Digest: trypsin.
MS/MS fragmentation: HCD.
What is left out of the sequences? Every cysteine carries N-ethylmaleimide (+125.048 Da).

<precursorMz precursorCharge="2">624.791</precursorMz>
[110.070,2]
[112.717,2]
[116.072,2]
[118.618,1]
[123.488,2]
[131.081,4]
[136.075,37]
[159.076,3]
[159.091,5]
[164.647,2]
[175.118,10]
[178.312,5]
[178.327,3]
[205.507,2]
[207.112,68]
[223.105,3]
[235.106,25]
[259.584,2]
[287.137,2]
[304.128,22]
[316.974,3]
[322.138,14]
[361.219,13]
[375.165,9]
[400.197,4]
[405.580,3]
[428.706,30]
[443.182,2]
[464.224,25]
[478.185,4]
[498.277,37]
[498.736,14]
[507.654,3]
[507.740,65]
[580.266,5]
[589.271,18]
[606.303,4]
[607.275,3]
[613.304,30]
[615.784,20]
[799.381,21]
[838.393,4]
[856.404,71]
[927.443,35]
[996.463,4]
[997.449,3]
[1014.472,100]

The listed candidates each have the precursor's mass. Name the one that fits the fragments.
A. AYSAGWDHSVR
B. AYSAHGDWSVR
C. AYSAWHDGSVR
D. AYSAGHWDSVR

Choice A, AYSAGWDHSVR.

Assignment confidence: confident, 99%
Peak annotations: y9 = 1014.472, y7 = 856.404, a2 = 207.112, y9++ = 507.740, imm. Y = 136.075, y4 = 498.277, y8 = 927.443, y7++ = 428.706, y5 = 613.304, b2 = 235.106, y8++ = 464.224, b3-H2O = 304.128, y6 = 799.381, parent-H2O++ = 615.784, y10++ = 589.271, b3 = 322.138, y9-H2O++ = 498.736, y3 = 361.219, y1 = 175.118, b4-H2O = 375.165, y10-H2O++ = 580.266, imm. W = 159.091, internal SA-CO = 131.081, y6++ = 400.197, y9-H2O = 996.463, y7-H2O = 838.393, y9-NH3 = 997.449, internal SA = 159.076, imm. H = 110.070